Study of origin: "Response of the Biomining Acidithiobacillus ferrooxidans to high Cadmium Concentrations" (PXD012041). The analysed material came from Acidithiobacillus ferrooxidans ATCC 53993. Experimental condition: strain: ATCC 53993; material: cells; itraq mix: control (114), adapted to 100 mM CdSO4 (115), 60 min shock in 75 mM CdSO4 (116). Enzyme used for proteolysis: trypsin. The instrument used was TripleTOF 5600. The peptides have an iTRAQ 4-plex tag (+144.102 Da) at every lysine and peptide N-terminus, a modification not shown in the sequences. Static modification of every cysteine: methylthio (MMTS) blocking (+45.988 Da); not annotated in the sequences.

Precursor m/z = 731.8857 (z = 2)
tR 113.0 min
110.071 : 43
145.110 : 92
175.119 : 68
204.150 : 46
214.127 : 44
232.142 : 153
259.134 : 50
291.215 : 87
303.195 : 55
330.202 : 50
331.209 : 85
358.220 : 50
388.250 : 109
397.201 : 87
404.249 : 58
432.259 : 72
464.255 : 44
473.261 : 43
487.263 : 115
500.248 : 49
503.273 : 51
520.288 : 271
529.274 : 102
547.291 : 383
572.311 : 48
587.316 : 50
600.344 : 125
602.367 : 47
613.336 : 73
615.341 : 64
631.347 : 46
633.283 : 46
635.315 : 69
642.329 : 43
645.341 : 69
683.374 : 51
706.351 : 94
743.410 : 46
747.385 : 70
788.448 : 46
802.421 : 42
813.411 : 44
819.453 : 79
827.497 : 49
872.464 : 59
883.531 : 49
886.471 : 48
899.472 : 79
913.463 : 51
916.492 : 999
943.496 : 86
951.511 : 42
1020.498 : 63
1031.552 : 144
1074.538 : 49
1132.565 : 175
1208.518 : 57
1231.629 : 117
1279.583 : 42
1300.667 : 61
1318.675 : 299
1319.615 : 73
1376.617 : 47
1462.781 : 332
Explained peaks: y1+ +R 175.119, y4+ +MLT 520.288, y5+ +D 635.315, y6+ +A 706.351, y7+ +I 819.453, y8+ +P 916.492, y10+ +TD 1132.565, y11+ +V 1231.629, b1+ +S 232.142, b2+ +V 331.209, b3+ +T 432.259, b4+ +D 547.291, b8+ 943.496, b9+ +M 1074.538, y4-NH3+ 503.273, y7-NH3+ 802.421, y8-NH3+ 899.472, b4-H2O+ 529.274, a1+ 204.150, whole tag 145.110
Candidates, best first:
#1 SVTDPIADMLTR - 99%
Mods: only the fixed ones | Molecular formula: C59[13C]3H107N16[15N]O21S | Error: -3.5 ppm | Explained intensity: 50% | Cleavages seen: 10 of 11 | Organism: Acidithiobacillus ferrooxidans | Precursor neutral mass: 1461.757 Da | Order not shown by the fragments: L10-T11